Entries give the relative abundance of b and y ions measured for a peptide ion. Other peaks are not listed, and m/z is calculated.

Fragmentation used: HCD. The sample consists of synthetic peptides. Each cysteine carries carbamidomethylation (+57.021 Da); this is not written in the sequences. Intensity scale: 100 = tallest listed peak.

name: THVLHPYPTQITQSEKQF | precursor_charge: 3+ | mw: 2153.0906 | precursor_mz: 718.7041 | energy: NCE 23
   Ion m/z  Rel. Int.      label
================================
   166.086         34         y1
   239.114         44         b2
   294.145         26         y2
   338.182         16         b3
   343.193          9       b6²⁺
   422.240         14         y3
   424.724         87       b7²⁺
   434.214         19       y7²⁺
   451.266          8         b4
   473.251         12       b8²⁺
   490.756          8       y8²⁺
   523.775         20       b9²⁺
   551.282         12         y4
   587.804         90      b10²⁺
   588.325         95         b5
   638.314         38         y5
   644.346         85      b11²⁺
   653.836        100      y11²⁺
   694.870         45      b12²⁺
   758.899         19      b13²⁺
   766.373         36         y6
   783.894         49      y13²⁺
   802.415         14      b14²⁺
   848.441         60         b7
   852.423          8      y14²⁺
   866.936         24      b15²⁺
   867.421         93         y7
   908.965          9      y15²⁺
   930.984         63      b16²⁺
   958.499         56      y16²⁺
   980.505         23         y8
   995.013         57      b17²⁺
  1046.542          8         b9
  1108.563          5         y9
  1174.600         19        b10
  1209.611          6        y10
  1287.684          9        b11
  1306.664         32        y11

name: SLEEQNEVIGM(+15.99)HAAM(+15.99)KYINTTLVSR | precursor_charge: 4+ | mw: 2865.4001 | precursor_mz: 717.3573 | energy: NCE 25
   Ion m/z  Rel. Int.      label
================================
   201.123         80         b2
   330.166         29         b3
   361.219          5         y3
   459.209          9         b4
   474.303          5         y4
   540.956          4      y14³⁺
   575.351          5         y5
   587.267          4         b5
   608.975         25      y16³⁺
   646.669         22      y17³⁺
   676.399          4         y6
   679.692         33      y18³⁺
   706.882          6      y12²⁺
   722.706          9      y19³⁺
   742.401          4      y13²⁺
   760.721         41      y20³⁺
   790.442         13         y7
   803.407         37      y21³⁺
   810.930          6      y14²⁺
   846.421         57      y22³⁺
   889.435        100      y23³⁺
   903.526          6         y8
   912.958         19      y16²⁺
   929.421          6         b8
   969.500         18      y17²⁺
  1019.035         12      y18²⁺
  1140.577          7      y20²⁺

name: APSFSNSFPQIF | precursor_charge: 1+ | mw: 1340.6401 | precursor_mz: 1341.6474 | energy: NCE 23
   Ion m/z  Rel. Int.      label
================================
   403.198          1         b4
   490.230          1         b5
   504.282         30         y4
   604.273          7         b6
   651.350         12         y5
   691.305          7         b7
   738.382          2         y6
   838.373        100         b8
   852.425          4         y7
   935.426          3         b9
   939.457          4         y8
  1063.484         14        b10
  1086.526          3         y9
  1173.557          4        y10
  1176.568         69        b11
  1270.610          2        y11

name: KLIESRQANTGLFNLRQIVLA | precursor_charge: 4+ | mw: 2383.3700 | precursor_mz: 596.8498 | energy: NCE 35
   Ion m/z  Rel. Int.      label
================================
   203.139         79         y2
   242.186         10         b2
   302.207          2         y3
   355.270          5         b3
   364.227          2       b6²⁺
   381.216          1      b10³⁺
   428.256          1       b7²⁺
   463.775          3       b8²⁺
   484.313          3         b4
   520.796          7       b9²⁺
   571.320          6      b10²⁺
   599.831         22      b11²⁺
   614.683         15      b16³⁺
   656.373         23      b12²⁺
   657.369        100      b17³⁺
   695.064         69      b18³⁺
   727.446          2         b6
   728.087         20      b19³⁺
   729.907          9      b13²⁺
   729.925          9      y13²⁺
   765.444          4      y14²⁺
   786.928          5      b14²⁺
   829.473          1      y15²⁺
   907.523          8      y16²⁺
   921.521         16      b16²⁺
   926.578          1         y8
   985.550         20      b17²⁺
  1042.092         20      b18²⁺
  1091.626          8      b19²⁺

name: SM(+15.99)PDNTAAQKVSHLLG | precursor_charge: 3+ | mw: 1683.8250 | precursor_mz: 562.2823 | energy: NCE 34
   Ion m/z  Rel. Int.      label
================================
   189.123         28         y2
   235.075        100         b2
   302.207          9         y3
   439.266         15         y4
   526.298         19         y5
   562.825          8      y11²⁺
   619.846         11      y12²⁺
   625.367         11         y6
   677.360         10      y13²⁺
   692.320          3      b13²⁺
   725.886         80      y14²⁺
   753.462         14         y7
   881.520         10         y8
   952.557         29         y9
  1023.595         22        y10
  1124.642          8        y11
  1238.685          6        y12

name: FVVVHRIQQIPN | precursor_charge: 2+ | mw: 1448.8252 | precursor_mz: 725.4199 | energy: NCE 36
   Ion m/z  Rel. Int.      label
================================
   133.061          7         y1
   230.114        100         y2
   247.144         54         b2
   343.198          4         y3
   346.213         17         b3
   369.724          4       b6²⁺
   426.266          2       b7²⁺
   490.295         14       b8²⁺
   554.325         23       b9²⁺
   582.340          3         b5
   610.867          1      b10²⁺
   738.441          9         b6
   851.525          7         b7
   868.500          8         y7
   979.584         16         b8
  1005.559         16         y8
  1104.627         13         y9
  1107.642         33         b9
  1203.696         12        y10
  1220.726         12        b10

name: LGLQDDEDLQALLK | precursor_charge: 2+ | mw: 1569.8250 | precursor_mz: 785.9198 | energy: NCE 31
   Ion m/z  Rel. Int.      label
================================
   147.113         32         y1
   171.113         27         b2
   260.197         37         y2
   284.197         21         b3
   373.281         24         y3
   412.255         14         b4
   444.318         34         y4
   527.282         13         b5
   572.377         21         y5
   642.309          4         b6
   644.325         16      y11²⁺
   685.461         23         y6
   700.867          8      y12²⁺
   729.378          1      y13²⁺
   800.488         30         y7
   886.379          7         b8
   929.530         23         y8
  1044.557         37         y9
  1159.584        100        y10
  1198.559          7        b11
  1287.643         25        y11
  1311.643          2        b12
  1457.748          5        y13